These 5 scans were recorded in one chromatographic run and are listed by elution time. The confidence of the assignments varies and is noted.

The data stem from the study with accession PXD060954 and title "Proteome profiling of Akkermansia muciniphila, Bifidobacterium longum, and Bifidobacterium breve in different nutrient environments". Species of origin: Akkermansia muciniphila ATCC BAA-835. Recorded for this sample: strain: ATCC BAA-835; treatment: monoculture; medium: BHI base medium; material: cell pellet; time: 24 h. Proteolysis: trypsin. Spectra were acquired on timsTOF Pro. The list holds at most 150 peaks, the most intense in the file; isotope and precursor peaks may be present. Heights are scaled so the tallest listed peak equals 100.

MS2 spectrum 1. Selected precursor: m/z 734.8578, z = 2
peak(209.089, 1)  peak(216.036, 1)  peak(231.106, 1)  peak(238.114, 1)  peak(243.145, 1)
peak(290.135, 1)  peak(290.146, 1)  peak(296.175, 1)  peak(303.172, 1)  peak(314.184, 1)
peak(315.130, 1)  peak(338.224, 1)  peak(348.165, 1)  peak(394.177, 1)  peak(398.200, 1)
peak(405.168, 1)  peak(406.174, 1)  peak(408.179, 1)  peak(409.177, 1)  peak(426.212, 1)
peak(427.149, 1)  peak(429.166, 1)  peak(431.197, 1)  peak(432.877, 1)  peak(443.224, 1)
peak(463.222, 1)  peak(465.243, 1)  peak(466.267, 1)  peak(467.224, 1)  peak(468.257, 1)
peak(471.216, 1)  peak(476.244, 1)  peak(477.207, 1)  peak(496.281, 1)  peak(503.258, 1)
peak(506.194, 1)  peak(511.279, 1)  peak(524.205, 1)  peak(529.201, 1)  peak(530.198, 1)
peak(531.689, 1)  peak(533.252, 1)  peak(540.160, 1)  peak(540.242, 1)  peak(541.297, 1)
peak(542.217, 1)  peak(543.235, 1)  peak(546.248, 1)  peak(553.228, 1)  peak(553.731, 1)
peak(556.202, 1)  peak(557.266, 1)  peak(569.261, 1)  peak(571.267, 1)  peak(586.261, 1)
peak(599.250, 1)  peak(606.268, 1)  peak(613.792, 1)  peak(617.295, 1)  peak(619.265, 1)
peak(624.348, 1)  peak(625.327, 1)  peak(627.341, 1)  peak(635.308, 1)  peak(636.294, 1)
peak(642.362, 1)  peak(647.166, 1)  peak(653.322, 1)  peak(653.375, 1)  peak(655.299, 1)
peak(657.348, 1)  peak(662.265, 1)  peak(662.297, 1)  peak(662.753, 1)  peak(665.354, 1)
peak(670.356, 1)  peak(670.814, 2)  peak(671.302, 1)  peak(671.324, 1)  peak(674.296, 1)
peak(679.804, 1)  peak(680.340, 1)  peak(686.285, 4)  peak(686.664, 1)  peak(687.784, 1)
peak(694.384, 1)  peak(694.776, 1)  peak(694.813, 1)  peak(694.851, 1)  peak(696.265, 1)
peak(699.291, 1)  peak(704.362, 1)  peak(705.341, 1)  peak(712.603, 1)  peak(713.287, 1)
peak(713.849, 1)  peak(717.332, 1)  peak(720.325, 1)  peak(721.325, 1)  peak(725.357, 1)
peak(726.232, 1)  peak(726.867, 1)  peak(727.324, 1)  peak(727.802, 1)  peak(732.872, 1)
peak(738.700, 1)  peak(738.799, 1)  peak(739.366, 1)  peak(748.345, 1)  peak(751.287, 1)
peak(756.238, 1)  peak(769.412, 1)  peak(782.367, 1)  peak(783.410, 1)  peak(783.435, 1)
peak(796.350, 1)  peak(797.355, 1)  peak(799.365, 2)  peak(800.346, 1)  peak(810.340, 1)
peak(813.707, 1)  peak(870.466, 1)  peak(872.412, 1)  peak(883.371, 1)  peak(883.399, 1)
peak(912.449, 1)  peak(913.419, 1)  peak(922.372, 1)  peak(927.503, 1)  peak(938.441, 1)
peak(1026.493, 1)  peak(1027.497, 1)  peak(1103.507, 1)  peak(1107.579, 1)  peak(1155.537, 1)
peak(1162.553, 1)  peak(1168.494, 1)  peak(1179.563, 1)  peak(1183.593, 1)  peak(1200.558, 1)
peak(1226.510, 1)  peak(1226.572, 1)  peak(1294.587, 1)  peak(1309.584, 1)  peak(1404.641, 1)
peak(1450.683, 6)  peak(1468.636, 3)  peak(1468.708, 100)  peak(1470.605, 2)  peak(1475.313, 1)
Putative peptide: KNAENIISGHDDR [90%]
Chemical formula: C59H97N21O23; Calculated mass: 1467.7066 Da; Matched intensity: 78%; Organism: Akkermansia muciniphila; Precursor neutral mass: 1467.701 Da; Order taken from the database: G9-H10, D12-R13
Annotated peaks:
m/z 290.146: y2
m/z 405.168: y3
m/z 599.250: y5
m/z 686.285: y6
m/z 799.365: y7
m/z 912.449: y8
m/z 1026.493: y9
m/z 1155.537: y10
m/z 1226.572: y11
m/z 613.792: y11++
m/z 670.814: y12++
m/z 243.145: b2
m/z 314.184: b3
m/z 443.224: b4
m/z 557.266: b5
m/z 670.356: b6
m/z 783.435: b7
m/z 870.466: b8
m/z 662.297: y12-NH3++
m/z 296.175: b3-H2O
m/z 540.242: b5-NH3
m/z 653.322: b6-NH3
m/z 1162.553: b11-NH3
m/z 642.362: a6
m/z 1468.708: prec
m/z 406.174: y3 isotope

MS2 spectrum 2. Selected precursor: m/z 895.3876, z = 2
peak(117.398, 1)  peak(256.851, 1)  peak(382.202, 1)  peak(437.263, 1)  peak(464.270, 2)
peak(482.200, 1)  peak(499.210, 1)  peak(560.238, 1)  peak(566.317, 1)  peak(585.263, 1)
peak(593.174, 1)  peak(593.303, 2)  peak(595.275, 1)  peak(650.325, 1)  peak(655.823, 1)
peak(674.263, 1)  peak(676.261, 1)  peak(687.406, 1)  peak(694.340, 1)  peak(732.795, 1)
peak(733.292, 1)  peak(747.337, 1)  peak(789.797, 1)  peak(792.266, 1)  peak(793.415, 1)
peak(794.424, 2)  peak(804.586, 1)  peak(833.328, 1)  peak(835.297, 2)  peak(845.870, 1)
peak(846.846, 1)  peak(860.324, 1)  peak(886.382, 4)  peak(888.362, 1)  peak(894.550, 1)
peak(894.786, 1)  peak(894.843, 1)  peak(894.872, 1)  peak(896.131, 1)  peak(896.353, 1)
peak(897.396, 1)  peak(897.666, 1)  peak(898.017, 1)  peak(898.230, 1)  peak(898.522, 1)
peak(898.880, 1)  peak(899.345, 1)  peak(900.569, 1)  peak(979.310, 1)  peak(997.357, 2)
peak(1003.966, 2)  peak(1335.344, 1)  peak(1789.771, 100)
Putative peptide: VLGGHETVYC(+57.02)DSC(+57.02)HR [90%]
Chemical formula: C73H112N24O25S2; Calculated mass: 1788.7672 Da; Matched intensity: 78%; Organism: Akkermansia muciniphila; Precursor neutral mass: 1788.761 Da; Order taken from the database: L2-H5, Y9-C10, D11-R15
Annotated peaks:
m/z 674.263: y5
m/z 997.357: y7
m/z 845.870: y14++
m/z 464.270: b5
m/z 593.303: b6
m/z 694.340: b7
m/z 793.415: b8
m/z 886.382: prec-H2O++
m/z 1789.771: prec

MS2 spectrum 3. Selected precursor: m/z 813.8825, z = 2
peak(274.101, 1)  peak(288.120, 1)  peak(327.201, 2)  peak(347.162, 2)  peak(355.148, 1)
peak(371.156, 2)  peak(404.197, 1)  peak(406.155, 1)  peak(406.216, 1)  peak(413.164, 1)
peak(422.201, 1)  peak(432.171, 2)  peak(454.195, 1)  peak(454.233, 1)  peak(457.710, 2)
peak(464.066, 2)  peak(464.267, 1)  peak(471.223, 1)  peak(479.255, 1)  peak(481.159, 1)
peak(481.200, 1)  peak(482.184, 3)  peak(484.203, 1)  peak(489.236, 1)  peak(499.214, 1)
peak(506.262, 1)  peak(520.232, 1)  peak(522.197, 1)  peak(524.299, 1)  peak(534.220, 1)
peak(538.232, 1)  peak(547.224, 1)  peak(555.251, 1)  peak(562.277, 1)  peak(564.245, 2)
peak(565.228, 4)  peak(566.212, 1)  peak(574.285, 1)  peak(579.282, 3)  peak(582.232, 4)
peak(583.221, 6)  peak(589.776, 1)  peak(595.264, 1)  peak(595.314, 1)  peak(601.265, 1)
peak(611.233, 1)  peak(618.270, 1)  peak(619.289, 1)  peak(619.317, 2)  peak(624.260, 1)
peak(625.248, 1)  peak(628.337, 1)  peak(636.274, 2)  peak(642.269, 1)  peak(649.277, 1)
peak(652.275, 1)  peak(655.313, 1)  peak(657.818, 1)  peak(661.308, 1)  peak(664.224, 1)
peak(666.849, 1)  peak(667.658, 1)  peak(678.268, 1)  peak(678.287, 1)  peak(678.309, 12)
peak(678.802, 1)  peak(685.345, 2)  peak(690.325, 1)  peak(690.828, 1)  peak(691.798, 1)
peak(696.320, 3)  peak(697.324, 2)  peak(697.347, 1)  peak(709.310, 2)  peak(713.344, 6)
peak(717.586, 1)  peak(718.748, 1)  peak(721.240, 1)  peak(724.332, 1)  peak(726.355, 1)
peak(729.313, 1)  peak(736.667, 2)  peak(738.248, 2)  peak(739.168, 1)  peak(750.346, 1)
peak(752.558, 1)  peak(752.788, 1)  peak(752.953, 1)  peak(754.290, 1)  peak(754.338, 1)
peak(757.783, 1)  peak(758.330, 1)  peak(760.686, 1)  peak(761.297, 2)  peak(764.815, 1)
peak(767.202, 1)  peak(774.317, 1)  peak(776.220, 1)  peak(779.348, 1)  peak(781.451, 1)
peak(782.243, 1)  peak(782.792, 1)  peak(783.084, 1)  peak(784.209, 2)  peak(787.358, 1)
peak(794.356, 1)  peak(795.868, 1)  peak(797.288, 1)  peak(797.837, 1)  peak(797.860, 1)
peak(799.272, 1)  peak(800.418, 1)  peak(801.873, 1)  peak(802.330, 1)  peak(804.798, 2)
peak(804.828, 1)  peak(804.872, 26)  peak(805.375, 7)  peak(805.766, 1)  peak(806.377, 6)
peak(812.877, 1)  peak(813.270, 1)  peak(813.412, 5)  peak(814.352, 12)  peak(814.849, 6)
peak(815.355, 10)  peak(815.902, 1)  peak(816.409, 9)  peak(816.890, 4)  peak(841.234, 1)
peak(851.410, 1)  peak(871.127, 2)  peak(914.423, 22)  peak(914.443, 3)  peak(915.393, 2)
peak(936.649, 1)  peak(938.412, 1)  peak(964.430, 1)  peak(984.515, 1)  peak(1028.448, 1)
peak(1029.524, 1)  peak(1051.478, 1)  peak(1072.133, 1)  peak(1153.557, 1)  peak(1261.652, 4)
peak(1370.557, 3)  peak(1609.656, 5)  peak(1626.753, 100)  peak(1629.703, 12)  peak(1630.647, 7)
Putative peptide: QPSGETLPPAEDETR [60%]
Precursor neutral mass: 1625.750 Da
Annotated peaks:
m/z 520.232: y4
m/z 649.277: y5
m/z 914.423: y8
m/z 457.710: y8++
m/z 657.818: y12++
m/z 499.214: b5
m/z 713.344: b7
m/z 481.200: b5-H2O
m/z 482.184: b5-NH3
m/z 696.320: b7-NH3
m/z 804.872: prec-H2O++
m/z 1626.753: prec
m/z 274.101: internal SGE
m/z 288.120: internal GET
m/z 371.156: internal PSGE
m/z 413.164: internal PAED
m/z 697.324: b7-NH3 isotope
m/z 805.375: prec-H2O++ isotope

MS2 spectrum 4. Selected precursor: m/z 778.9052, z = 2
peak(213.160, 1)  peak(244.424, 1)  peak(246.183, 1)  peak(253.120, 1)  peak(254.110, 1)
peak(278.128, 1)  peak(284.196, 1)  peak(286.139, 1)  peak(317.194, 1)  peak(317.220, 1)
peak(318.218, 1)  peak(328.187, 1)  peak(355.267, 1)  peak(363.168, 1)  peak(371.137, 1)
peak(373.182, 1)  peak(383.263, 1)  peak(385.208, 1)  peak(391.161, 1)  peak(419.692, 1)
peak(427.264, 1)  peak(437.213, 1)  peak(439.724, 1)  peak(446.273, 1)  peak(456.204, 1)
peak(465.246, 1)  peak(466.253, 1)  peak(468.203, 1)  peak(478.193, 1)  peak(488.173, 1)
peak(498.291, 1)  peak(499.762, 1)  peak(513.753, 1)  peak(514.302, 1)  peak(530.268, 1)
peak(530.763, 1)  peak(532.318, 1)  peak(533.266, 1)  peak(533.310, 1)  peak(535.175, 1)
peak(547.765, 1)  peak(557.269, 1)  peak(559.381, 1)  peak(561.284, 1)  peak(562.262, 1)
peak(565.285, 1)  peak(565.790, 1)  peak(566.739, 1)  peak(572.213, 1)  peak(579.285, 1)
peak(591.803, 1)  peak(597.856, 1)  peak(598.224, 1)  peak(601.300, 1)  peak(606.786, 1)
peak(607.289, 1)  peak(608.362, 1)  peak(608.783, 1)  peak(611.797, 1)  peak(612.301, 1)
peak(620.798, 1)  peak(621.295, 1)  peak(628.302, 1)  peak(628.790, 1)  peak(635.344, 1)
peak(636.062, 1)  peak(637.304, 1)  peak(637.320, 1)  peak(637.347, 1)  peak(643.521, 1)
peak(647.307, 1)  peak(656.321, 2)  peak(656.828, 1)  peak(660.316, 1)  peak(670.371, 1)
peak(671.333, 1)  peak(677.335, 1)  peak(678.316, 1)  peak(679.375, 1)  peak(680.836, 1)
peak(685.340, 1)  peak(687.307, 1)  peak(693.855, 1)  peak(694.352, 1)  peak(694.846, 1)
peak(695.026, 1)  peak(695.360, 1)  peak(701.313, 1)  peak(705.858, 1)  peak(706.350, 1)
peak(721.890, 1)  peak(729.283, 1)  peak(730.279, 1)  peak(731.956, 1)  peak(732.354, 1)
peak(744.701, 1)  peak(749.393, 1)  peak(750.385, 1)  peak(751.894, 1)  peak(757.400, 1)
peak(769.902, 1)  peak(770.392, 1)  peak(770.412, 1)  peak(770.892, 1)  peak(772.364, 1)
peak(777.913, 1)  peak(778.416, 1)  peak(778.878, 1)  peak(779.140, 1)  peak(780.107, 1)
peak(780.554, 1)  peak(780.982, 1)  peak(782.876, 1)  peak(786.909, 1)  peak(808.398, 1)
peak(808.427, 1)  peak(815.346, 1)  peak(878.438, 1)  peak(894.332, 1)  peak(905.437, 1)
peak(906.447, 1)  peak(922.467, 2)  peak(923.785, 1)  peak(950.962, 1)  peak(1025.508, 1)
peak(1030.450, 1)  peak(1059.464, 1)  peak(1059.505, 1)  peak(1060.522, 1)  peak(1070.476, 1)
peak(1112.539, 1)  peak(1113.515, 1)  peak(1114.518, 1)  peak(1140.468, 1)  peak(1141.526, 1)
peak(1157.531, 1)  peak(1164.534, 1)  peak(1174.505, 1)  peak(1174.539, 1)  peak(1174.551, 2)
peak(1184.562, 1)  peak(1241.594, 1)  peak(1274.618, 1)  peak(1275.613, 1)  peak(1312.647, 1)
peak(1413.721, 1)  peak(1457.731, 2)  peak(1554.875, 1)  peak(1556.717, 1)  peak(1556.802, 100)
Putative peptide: VALVDHNEFSQAVK [90%]
Chemical formula: C69H109N19O22; Calculated mass: 1555.7995 Da; Matched intensity: 77%; Organism: Akkermansia muciniphila; Precursor neutral mass: 1555.796 Da; Order taken from the database: none
Annotated peaks:
m/z 246.183: y2
m/z 317.220: y3
m/z 532.318: y5
m/z 679.375: y6
m/z 808.427: y7
m/z 922.467: y8
m/z 1059.505: y9
m/z 530.268: y9++
m/z 1174.551: y10
m/z 637.320: y11++
m/z 693.855: y12++
m/z 1457.731: y13
m/z 284.196: b3
m/z 383.263: b4
m/z 498.291: b5
m/z 635.344: b6
m/z 749.393: b7
m/z 878.438: b8
m/z 439.724: b8++
m/z 1025.508: b9
m/z 1112.539: b10
m/z 620.798: b11++
m/z 656.321: b12++
m/z 705.858: b13++
m/z 427.264: y4-H2O
m/z 514.302: y5-H2O
m/z 905.437: y8-NH3
m/z 1157.531: y10-NH3
m/z 628.302: y11-H2O++
m/z 628.790: y11-NH3++
m/z 685.340: y12-NH3++
m/z 732.354: b7-NH3
m/z 547.765: b10-H2O++
m/z 611.797: b11-H2O++
m/z 647.307: b12-H2O++
m/z 769.902: prec-H2O++
m/z 770.392: prec-NH3++
m/z 1556.802: prec
m/z 612.301: b11-H2O++ isotope
m/z 621.295: b11++ isotope
m/z 656.828: b12++ isotope
m/z 694.352: y12++ isotope
m/z 770.892: prec-NH3++ isotope

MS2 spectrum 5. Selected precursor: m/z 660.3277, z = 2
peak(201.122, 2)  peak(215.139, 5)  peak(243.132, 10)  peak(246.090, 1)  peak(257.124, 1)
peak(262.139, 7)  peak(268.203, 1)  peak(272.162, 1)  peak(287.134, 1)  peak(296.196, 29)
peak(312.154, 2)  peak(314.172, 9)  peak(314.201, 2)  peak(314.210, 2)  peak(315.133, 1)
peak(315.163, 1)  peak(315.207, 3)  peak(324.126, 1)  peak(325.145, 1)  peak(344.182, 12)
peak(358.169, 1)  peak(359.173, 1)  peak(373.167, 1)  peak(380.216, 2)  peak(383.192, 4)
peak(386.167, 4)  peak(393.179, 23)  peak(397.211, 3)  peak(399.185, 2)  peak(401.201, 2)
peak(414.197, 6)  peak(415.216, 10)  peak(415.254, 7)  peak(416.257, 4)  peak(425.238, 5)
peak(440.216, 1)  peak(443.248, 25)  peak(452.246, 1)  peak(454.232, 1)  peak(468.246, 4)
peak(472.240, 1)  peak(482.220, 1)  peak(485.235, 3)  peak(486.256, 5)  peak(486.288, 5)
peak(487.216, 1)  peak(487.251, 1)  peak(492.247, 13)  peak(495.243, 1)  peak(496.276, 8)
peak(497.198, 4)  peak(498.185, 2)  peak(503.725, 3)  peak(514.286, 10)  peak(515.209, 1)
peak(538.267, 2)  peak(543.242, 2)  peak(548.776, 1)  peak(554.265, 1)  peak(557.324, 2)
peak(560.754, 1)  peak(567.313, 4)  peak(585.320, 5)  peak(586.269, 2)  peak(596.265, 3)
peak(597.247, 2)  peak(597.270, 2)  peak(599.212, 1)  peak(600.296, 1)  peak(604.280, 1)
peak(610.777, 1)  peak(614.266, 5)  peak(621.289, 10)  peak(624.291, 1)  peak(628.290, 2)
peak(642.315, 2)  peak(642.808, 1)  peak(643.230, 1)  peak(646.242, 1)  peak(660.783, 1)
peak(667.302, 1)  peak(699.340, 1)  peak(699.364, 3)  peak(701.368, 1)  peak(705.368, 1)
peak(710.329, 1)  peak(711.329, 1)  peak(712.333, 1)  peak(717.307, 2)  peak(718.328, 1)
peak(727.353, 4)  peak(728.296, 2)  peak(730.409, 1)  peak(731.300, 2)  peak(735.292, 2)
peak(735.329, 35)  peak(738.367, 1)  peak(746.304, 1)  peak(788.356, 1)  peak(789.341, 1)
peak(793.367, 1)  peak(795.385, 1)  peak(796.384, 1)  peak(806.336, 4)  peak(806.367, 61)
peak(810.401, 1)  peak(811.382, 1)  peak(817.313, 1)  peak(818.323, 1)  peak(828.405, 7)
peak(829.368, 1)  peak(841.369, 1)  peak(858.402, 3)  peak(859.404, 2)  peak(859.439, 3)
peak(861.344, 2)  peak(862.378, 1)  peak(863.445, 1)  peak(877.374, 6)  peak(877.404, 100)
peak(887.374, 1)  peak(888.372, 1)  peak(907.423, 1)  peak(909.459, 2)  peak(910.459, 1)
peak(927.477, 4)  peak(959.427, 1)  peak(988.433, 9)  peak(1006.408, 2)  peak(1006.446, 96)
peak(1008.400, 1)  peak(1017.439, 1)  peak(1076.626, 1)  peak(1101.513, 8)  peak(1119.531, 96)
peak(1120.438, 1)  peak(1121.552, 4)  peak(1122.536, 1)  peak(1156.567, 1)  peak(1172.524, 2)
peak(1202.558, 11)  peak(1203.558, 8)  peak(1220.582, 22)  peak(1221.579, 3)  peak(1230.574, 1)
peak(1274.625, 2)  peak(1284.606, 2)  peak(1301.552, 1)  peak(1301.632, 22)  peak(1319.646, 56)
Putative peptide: VTIEAANEVMDK [99%]
Chemical formula: C55H94N14O21S; Calculated mass: 1318.6439 Da; Matched intensity: 80%; Organism: Akkermansia muciniphila; Precursor neutral mass: 1318.641 Da; Order taken from the database: D11-K12
Annotated peaks:
m/z 262.139: y2
m/z 393.179: y3
m/z 492.247: y4
m/z 621.289: y5
m/z 735.329: y6
m/z 806.367: y7
m/z 877.404: y8
m/z 1006.446: y9
m/z 503.725: y9++
m/z 1119.531: y10
m/z 1220.582: y11
m/z 201.122: b2
m/z 314.210: b3
m/z 443.248: b4
m/z 514.286: b5
m/z 585.320: b6
m/z 699.364: b7
m/z 828.405: b8
m/z 927.477: b9
m/z 788.356: y7-H2O
m/z 789.341: y7-NH3
m/z 988.433: y9-H2O
m/z 1101.513: y10-H2O
m/z 1202.558: y11-H2O
m/z 296.196: b3-H2O
m/z 425.238: b4-H2O
m/z 496.276: b5-H2O
m/z 567.313: b6-H2O
m/z 810.401: b8-H2O
m/z 811.382: b8-NH3
m/z 909.459: b9-H2O
m/z 415.254: a4
m/z 486.288: a5
m/z 557.324: a6
m/z 1319.646: prec
m/z 215.139: internal TI
m/z 243.132: internal IE
m/z 257.124: internal AAN
m/z 314.172: internal IEA
m/z 344.182: internal TIE
m/z 386.167: internal EAAN
m/z 414.197: internal ANEV
m/z 415.216: internal TIEA
m/z 416.257: a4 isotope
m/z 910.459: b9-H2O isotope
m/z 1203.558: y11-H2O isotope
m/z 1221.579: y11 isotope